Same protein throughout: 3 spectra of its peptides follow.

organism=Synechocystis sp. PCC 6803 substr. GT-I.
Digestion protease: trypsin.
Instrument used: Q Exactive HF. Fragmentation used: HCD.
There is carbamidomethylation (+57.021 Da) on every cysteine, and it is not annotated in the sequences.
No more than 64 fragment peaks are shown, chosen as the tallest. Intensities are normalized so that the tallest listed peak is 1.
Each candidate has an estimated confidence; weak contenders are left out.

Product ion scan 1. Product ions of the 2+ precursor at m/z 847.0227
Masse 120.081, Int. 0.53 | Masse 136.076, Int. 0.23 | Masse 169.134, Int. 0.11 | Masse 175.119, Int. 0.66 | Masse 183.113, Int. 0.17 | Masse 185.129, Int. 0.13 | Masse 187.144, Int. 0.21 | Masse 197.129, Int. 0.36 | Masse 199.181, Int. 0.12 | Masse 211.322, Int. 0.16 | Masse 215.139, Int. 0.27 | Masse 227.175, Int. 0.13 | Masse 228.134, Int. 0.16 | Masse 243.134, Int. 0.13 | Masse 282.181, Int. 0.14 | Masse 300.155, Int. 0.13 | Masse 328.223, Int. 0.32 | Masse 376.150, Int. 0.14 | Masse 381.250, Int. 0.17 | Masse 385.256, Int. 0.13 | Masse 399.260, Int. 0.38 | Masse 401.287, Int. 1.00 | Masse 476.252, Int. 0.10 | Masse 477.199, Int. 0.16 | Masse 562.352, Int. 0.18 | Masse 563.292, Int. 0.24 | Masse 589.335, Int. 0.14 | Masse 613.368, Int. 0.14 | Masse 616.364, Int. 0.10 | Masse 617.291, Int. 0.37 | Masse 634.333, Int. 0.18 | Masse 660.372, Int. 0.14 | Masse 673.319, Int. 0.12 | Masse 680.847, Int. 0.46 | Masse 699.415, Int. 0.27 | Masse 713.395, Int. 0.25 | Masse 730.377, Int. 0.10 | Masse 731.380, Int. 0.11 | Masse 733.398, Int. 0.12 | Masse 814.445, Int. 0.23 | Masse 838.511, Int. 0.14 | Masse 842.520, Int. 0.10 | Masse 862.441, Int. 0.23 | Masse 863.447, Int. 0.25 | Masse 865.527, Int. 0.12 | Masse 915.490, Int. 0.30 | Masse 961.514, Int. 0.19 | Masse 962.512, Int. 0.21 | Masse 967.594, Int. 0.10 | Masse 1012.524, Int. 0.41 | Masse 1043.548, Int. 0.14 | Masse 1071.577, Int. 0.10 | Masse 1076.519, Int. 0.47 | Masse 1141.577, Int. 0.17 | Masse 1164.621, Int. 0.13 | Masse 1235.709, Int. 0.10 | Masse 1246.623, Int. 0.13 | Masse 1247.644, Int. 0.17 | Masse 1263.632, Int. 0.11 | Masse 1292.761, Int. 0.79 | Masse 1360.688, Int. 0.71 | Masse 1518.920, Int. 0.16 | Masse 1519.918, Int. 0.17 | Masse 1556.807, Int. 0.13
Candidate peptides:
* ILTLEQLRLPDILR	0.99
Fragment matches:
Masse 120.081, Int. 0.53 "none" | Masse 136.076, Int. 0.23 "none" | Masse 169.134, Int. 0.11 "none" | Masse 175.119, Int. 0.66 "y1" | Masse 183.113, Int. 0.17 "none" | Masse 185.129, Int. 0.13 "none" | Masse 187.144, Int. 0.21 "none" | Masse 197.129, Int. 0.36 "none" | Masse 199.181, Int. 0.12 "a2" | Masse 211.322, Int. 0.16 "none" | Masse 215.139, Int. 0.27 "none" | Masse 227.175, Int. 0.13 "b2" | Masse 228.134, Int. 0.16 "none" | Masse 243.134, Int. 0.13 "none" | Masse 282.181, Int. 0.14 "none" | Masse 300.155, Int. 0.13 "none" | Masse 328.223, Int. 0.32 "b3" | Masse 376.150, Int. 0.14 "none" | Masse 381.250, Int. 0.17 "none" | Masse 385.256, Int. 0.13 "none" | Masse 399.260, Int. 0.38 "none" | Masse 401.287, Int. 1.00 "y3" | Masse 476.252, Int. 0.10 "none" | Masse 477.199, Int. 0.16 "none" | Masse 562.352, Int. 0.18 "y9^2" | Masse 563.292, Int. 0.24 "none" | Masse 589.335, Int. 0.14 "none" | Masse 613.368, Int. 0.14 "y5" | Masse 616.364, Int. 0.10 "none" | Masse 617.291, Int. 0.37 "none" | Masse 634.333, Int. 0.18 "none" | Masse 660.372, Int. 0.14 "none" | Masse 673.319, Int. 0.12 "none" | Masse 680.847, Int. 0.46 "none" | Masse 699.415, Int. 0.27 "none" | Masse 713.395, Int. 0.25 "none" | Masse 730.377, Int. 0.10 "none" | Masse 731.380, Int. 0.11 "none" | Masse 733.398, Int. 0.12 "none" | Masse 814.445, Int. 0.23 "none" | Masse 838.511, Int. 0.14 "parent-NH3^2" | Masse 842.520, Int. 0.10 "none" | Masse 862.441, Int. 0.23 "none" | Masse 863.447, Int. 0.25 "none" | Masse 865.527, Int. 0.12 "y7-NH3" | Masse 915.490, Int. 0.30 "none" | Masse 961.514, Int. 0.19 "none" | Masse 962.512, Int. 0.21 "none" | Masse 967.594, Int. 0.10 "b8" | Masse 1012.524, Int. 0.41 "none" | Masse 1043.548, Int. 0.14 "none" | Masse 1071.577, Int. 0.10 "none" | Masse 1076.519, Int. 0.47 "none" | Masse 1141.577, Int. 0.17 "none" | Masse 1164.621, Int. 0.13 "none" | Masse 1235.709, Int. 0.10 "y10-NH3" | Masse 1246.623, Int. 0.13 "none" | Masse 1247.644, Int. 0.17 "none" | Masse 1263.632, Int. 0.11 "none" | Masse 1292.761, Int. 0.79 "b11" | Masse 1360.688, Int. 0.71 "none" | Masse 1518.920, Int. 0.16 "b13" | Masse 1519.918, Int. 0.17 "b13 M+1" | Masse 1556.807, Int. 0.13 "none"

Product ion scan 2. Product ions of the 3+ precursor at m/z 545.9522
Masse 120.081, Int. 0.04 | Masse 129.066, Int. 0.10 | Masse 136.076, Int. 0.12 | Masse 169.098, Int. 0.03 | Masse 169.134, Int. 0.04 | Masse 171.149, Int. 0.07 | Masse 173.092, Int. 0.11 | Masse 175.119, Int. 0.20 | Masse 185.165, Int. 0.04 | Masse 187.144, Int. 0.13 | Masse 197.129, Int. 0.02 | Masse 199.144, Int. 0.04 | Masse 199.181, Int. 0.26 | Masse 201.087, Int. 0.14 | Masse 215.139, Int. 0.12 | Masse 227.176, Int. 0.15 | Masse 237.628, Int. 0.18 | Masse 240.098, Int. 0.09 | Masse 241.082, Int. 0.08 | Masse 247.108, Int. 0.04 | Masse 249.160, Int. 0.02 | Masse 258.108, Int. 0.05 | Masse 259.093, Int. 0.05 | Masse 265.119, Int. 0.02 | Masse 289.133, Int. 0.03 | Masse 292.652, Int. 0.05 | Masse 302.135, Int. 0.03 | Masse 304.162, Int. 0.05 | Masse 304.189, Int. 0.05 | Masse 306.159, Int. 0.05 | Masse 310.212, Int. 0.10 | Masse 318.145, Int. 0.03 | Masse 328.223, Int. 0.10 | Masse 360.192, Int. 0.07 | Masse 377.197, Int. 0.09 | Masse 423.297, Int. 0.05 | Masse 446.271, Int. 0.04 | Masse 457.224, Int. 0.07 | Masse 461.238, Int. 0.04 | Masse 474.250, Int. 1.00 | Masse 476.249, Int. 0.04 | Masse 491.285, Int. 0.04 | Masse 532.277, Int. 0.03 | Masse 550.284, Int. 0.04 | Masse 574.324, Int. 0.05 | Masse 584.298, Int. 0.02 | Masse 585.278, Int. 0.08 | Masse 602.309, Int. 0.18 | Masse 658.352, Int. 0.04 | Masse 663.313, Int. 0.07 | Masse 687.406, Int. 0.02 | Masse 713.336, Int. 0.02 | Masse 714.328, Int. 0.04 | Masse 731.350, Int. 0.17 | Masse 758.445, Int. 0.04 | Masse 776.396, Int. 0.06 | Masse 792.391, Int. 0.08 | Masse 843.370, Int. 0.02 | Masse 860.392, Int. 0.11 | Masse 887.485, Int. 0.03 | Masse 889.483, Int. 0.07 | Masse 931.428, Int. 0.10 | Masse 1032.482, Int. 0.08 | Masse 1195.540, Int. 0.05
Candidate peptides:
* ILTLYTAEEQPAMR	0.99
Fragment matches:
Masse 120.081, Int. 0.04 "none" | Masse 129.066, Int. 0.10 "none" | Masse 136.076, Int. 0.12 "imm. Y" | Masse 169.098, Int. 0.03 "PA internal" | Masse 169.134, Int. 0.04 "none" | Masse 171.149, Int. 0.07 "none" | Masse 173.092, Int. 0.11 "TA internal" | Masse 175.119, Int. 0.20 "y1" | Masse 185.165, Int. 0.04 "none" | Masse 187.144, Int. 0.13 "LT-CO internal" | Masse 197.129, Int. 0.02 "LT-H2O internal" | Masse 199.144, Int. 0.04 "none" | Masse 199.181, Int. 0.26 "a2" | Masse 201.087, Int. 0.14 "AE internal" | Masse 215.139, Int. 0.12 "LT internal" | Masse 227.176, Int. 0.15 "b2" | Masse 237.628, Int. 0.18 "y4^2" | Masse 240.098, Int. 0.09 "EQ-H2O internal" | Masse 241.082, Int. 0.08 "EE-H2O internal" | Masse 247.108, Int. 0.04 "YT-H2O internal" | Masse 249.160, Int. 0.02 "none" | Masse 258.108, Int. 0.05 "EQ internal" | Masse 259.093, Int. 0.05 "EE internal" | Masse 265.119, Int. 0.02 "YT internal" | Masse 289.133, Int. 0.03 "y2-NH3" | Masse 292.652, Int. 0.05 "none" | Masse 302.135, Int. 0.03 "TAE internal" | Masse 304.162, Int. 0.05 "none" | Masse 304.189, Int. 0.05 "none" | Masse 306.159, Int. 0.05 "y2" | Masse 310.212, Int. 0.10 "b3-H2O" | Masse 318.145, Int. 0.03 "none" | Masse 328.223, Int. 0.10 "b3" | Masse 360.192, Int. 0.07 "none" | Masse 377.197, Int. 0.09 "y3" | Masse 423.297, Int. 0.05 "b4-H2O" | Masse 446.271, Int. 0.04 "none" | Masse 457.224, Int. 0.07 "y4-NH3" | Masse 461.238, Int. 0.04 "none" | Masse 474.250, Int. 1.00 "y4" | Masse 476.249, Int. 0.04 "none" | Masse 491.285, Int. 0.04 "LTLY internal" | Masse 532.277, Int. 0.03 "none" | Masse 550.284, Int. 0.04 "none" | Masse 574.324, Int. 0.05 "none" | Masse 584.298, Int. 0.02 "none" | Masse 585.278, Int. 0.08 "y5-NH3" | Masse 602.309, Int. 0.18 "y5" | Masse 658.352, Int. 0.04 "none" | Masse 663.313, Int. 0.07 "none" | Masse 687.406, Int. 0.02 "b6-H2O" | Masse 713.336, Int. 0.02 "y6-H2O" | Masse 714.328, Int. 0.04 "y6-NH3" | Masse 731.350, Int. 0.17 "y6" | Masse 758.445, Int. 0.04 "b7-H2O" | Masse 776.396, Int. 0.06 "none" | Masse 792.391, Int. 0.08 "none" | Masse 843.370, Int. 0.02 "y7-NH3" | Masse 860.392, Int. 0.11 "y7" | Masse 887.485, Int. 0.03 "b8-H2O" | Masse 889.483, Int. 0.07 "none" | Masse 931.428, Int. 0.10 "y8" | Masse 1032.482, Int. 0.08 "y9" | Masse 1195.540, Int. 0.05 "y10"

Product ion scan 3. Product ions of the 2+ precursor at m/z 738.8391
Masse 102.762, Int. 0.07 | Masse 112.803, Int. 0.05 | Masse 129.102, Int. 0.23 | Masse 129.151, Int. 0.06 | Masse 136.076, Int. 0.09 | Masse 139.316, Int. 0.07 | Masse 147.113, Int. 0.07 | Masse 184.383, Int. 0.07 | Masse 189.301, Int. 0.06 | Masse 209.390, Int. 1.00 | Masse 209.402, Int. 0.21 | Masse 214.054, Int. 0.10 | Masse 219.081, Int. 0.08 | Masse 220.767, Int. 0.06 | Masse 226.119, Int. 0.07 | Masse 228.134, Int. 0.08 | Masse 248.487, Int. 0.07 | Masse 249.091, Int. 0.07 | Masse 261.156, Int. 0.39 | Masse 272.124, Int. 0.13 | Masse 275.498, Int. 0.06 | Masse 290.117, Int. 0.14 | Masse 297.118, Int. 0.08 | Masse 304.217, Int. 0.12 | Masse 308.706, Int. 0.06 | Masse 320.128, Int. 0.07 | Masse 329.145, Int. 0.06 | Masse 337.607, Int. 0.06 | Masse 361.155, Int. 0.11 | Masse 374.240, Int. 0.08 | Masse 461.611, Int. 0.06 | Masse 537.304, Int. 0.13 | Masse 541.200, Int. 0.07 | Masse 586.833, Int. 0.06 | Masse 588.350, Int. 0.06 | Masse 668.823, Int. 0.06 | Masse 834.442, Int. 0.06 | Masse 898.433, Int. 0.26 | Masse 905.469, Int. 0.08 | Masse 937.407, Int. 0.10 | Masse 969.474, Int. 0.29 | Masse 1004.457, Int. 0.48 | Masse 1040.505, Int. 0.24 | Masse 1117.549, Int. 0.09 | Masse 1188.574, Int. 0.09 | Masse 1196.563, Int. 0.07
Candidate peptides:
* STTM[Oxidation]AAM[Oxidation]VDYINK	0.99
Fragment matches:
Masse 102.762, Int. 0.07 "none" | Masse 112.803, Int. 0.05 "none" | Masse 129.102, Int. 0.23 "y1-H2O" | Masse 129.151, Int. 0.06 "none" | Masse 136.076, Int. 0.09 "imm. Y" | Masse 139.316, Int. 0.07 "none" | Masse 147.113, Int. 0.07 "y1" | Masse 184.383, Int. 0.07 "none" | Masse 189.301, Int. 0.06 "none" | Masse 209.390, Int. 1.00 "none" | Masse 209.402, Int. 0.21 "none" | Masse 214.054, Int. 0.10 "none" | Masse 219.081, Int. 0.08 "none" | Masse 220.767, Int. 0.06 "none" | Masse 226.119, Int. 0.07 "none" | Masse 228.134, Int. 0.08 "none" | Masse 248.487, Int. 0.07 "none" | Masse 249.091, Int. 0.07 "none" | Masse 261.156, Int. 0.39 "y2" | Masse 272.124, Int. 0.13 "b3-H2O" | Masse 275.498, Int. 0.06 "none" | Masse 290.117, Int. 0.14 "none" | Masse 297.118, Int. 0.08 "none" | Masse 304.217, Int. 0.12 "none" | Masse 308.706, Int. 0.06 "none" | Masse 320.128, Int. 0.07 "TM[Oxidation]A internal" | Masse 329.145, Int. 0.06 "none" | Masse 337.607, Int. 0.06 "none" | Masse 361.155, Int. 0.11 "none" | Masse 374.240, Int. 0.08 "y3" | Masse 461.611, Int. 0.06 "none" | Masse 537.304, Int. 0.13 "y4" | Masse 541.200, Int. 0.07 "none" | Masse 586.833, Int. 0.06 "none" | Masse 588.350, Int. 0.06 "none" | Masse 668.823, Int. 0.06 "none" | Masse 834.442, Int. 0.06 "none" | Masse 898.433, Int. 0.26 "y7" | Masse 905.469, Int. 0.08 "y8-CH4SO" | Masse 937.407, Int. 0.10 "none" | Masse 969.474, Int. 0.29 "y8" | Masse 1004.457, Int. 0.48 "none" | Masse 1040.505, Int. 0.24 "y9" | Masse 1117.549, Int. 0.09 "none" | Masse 1188.574, Int. 0.09 "none" | Masse 1196.563, Int. 0.07 "none"
Probable co-eluting peptide: AAM[Oxidation]ALGDNCAQALR (2+, m/z 739.35): b3 290.12, b4 361.16, y9 1004.46, y10 1117.55, y11 1188.57

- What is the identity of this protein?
  Twitching mobility protein (pilT, P74349).

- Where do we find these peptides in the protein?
  ILTLEQLRLPDILR (179-192), STTMAAMVDYINK (213-225), ILTLYTAEEQPAMR (316-329).

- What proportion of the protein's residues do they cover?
  Out of 428 residues, 41; that is 10%.